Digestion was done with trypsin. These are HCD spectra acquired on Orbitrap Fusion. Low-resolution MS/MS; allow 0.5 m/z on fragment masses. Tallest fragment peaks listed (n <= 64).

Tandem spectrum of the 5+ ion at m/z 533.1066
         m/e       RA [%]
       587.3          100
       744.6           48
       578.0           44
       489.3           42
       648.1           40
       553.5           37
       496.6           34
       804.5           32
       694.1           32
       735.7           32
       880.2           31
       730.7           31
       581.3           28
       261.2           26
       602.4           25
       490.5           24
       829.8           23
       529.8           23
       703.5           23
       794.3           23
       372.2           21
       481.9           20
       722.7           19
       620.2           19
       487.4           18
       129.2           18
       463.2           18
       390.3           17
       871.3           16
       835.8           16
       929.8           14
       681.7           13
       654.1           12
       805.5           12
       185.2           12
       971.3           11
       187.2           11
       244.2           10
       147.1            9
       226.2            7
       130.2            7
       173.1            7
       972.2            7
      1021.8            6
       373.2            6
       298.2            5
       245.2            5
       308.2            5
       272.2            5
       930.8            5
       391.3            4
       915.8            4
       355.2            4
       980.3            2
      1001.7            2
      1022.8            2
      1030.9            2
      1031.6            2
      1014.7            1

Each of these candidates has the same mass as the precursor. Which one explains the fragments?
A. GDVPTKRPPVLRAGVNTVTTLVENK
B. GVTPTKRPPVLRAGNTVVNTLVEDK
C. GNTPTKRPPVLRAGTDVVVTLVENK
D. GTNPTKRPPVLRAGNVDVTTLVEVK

The answer is A.

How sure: high
Peak identities:
b17^3 587.3
y4 489.3
b16^3 553.5
y7 804.5
b17^2 880.2
y2 261.2
y5 602.4
b16^2 829.8
precursor-H2O^5 529.8
y6 703.5
y3-H2O 372.2
b18^3 620.2
y1-H2O 129.2
y3 390.3
b17-H2O^2 871.3
b18^2 929.8
b19^3 654.1
y7 13C 805.5
b4^2 185.2
b19-H2O^2 971.3
a3 or y2-NH3 244.2
y1 147.1
b2 173.1
b20-H2O^2 1021.8
b3 272.2
y3 13C 391.3
b19^2 980.3